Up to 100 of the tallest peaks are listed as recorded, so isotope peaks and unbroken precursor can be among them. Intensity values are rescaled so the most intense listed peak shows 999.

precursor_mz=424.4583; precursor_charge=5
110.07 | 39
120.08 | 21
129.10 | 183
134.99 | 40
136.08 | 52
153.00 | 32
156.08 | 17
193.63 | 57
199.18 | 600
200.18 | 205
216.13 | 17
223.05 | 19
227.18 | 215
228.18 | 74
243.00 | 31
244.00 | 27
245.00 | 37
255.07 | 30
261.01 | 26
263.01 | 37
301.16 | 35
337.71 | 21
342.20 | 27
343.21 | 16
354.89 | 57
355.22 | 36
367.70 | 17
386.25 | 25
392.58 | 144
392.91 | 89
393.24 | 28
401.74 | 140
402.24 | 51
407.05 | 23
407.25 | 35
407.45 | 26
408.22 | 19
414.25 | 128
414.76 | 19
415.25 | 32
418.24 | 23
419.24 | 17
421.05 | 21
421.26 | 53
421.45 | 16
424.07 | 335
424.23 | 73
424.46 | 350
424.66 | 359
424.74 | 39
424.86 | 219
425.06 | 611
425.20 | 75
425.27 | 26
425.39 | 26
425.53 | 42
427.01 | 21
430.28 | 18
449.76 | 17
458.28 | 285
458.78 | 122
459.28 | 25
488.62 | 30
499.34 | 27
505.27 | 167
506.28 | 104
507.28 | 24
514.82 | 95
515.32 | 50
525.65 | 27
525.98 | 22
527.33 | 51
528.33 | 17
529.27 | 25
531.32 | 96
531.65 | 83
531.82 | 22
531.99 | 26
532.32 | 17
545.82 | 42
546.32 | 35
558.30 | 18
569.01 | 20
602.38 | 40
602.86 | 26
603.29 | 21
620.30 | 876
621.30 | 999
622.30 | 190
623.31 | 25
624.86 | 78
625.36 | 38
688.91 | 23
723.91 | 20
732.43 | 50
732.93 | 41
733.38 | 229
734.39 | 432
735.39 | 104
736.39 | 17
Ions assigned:
136.08 imm. Y
301.16 b3
337.71 y6^2
386.25 a4
401.74 y7^2
402.24 y7^2 iso1
407.05 y18^5
407.25 y18^5 iso1
407.45 y18^5 iso2
414.25 b4
415.25 b4 iso1
421.05 p-17^5
424.46 p^5
424.66 p^5 iso1
424.86 p^5 iso2
449.76 y8-17^2
458.28 y8^2
458.78 y8^2 iso1
459.28 y8^2 iso2
488.62 y13^3
499.34 a5
514.82 y9^2
515.32 y9^2 iso1
527.33 b5
528.33 b5 iso1
531.32 y14^3
531.65 y14^3 iso1
531.99 y14^3 iso2
532.32 y14^3 iso3
545.82 b10^2
546.32 b10^2 iso1
569.01 y15^3
624.86 y11^2
625.36 y11^2 iso1
688.91 y12^2
723.91 y13-17^2
732.43 y13^2
732.93 y13^2 iso1
Plausible peptides:
  SRGIIKSKGYILQAKRRGS [99%]
Formula: C92H164N32O25 | Calculated monoisotopic mass: 2117.2545 Da | Bonds covered: 11 of 18 | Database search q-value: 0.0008 | Protein's organism: Homo sapiens | Order not shown by the fragments: R2-G3, G9-Y10, A14-S19

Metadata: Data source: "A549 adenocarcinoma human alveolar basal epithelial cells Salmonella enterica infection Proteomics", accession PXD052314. The study covers Escherichia coli and Homo sapiens. Experimental condition: strain: A549; material: cells. The peptides were measured without protease digestion. Fragment spectra were generated by HCD and measured on Orbitrap Exploris 480.